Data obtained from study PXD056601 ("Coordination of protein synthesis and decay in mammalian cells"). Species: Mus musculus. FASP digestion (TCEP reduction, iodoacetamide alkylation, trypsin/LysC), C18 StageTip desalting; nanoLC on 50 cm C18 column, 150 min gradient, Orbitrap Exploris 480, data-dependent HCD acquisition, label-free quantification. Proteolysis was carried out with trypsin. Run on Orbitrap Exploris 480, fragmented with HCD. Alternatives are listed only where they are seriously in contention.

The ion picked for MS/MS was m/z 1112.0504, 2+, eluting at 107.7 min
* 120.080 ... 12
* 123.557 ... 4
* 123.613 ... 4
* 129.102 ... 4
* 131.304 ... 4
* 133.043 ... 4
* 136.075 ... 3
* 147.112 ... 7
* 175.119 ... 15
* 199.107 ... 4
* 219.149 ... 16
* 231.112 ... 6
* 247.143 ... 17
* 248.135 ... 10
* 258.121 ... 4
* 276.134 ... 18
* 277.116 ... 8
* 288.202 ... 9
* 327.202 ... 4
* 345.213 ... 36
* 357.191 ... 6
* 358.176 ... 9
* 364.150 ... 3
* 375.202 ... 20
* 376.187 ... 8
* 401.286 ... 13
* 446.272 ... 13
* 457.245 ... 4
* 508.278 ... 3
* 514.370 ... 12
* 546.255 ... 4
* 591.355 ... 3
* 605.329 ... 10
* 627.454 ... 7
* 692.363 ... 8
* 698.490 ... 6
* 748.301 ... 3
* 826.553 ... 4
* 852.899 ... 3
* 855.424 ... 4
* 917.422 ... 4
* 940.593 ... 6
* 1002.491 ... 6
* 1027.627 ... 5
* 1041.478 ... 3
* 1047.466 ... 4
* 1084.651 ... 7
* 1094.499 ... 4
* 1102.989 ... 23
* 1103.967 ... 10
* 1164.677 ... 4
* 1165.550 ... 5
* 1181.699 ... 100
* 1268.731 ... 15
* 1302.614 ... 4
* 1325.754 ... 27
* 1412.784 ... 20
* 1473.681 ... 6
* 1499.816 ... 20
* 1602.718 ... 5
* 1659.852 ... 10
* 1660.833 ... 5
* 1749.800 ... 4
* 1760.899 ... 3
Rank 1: VFESTC[+57.0215]SSGSPGSNQALLLLR
P(correct): 0.90
Chemical formula: C94H155N27O33S; Calculated mass: 2222.1001 Da; Precursor error: -6.2 ppm; Bond coverage: 19 of 20; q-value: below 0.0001; From protein: Leucine-rich PPR motif-containing protein, mitochondrial (Lrpprc, Q6PB66); Protein positions: 107-127; Taxon: Mus musculus; Residues whose order the peaks leave open: V1-F2
Fragment annotation: 120.080 is Imm-F, 133.043 is Imm-C(cam), 175.119 is y1, 219.149 is a2, 247.143 is b2, 277.116 is int(FE), 288.202 is y2, 358.176 is b3-H2O, 364.150 is int(FES), 376.187 is b3, 401.286 is y3, 514.370 is y4, 546.255 is b5-H2O, 591.355 is y11^2, 627.454 is y5, 698.490 is y6, 826.553 is y7, 940.593 is y8, 1027.627 is y9, 1084.651 is y10, 1164.677 is y11-NH3, 1181.699 is y11, 1268.731 is y12, 1325.754 is y13, 1412.784 is y14, 1499.816 is y15, 1659.852 is y16, 1760.899 is y17
Further peaks fit a co-eluting peptide: QFVVFEGNHYFYSPYPTK, charge 2, m/z 1112.03; its peaks: 147.112 is y1, 276.134 is b2, 345.213 is y3, 375.202 is b3, 508.278 is y4, 605.329 is y5, 692.363 is y6, 855.424 is y7, 1002.491 is y8, 1165.550 is y9, 1302.614 is y10, 1473.681 is y12, 1602.718 is y13, 1749.800 is y14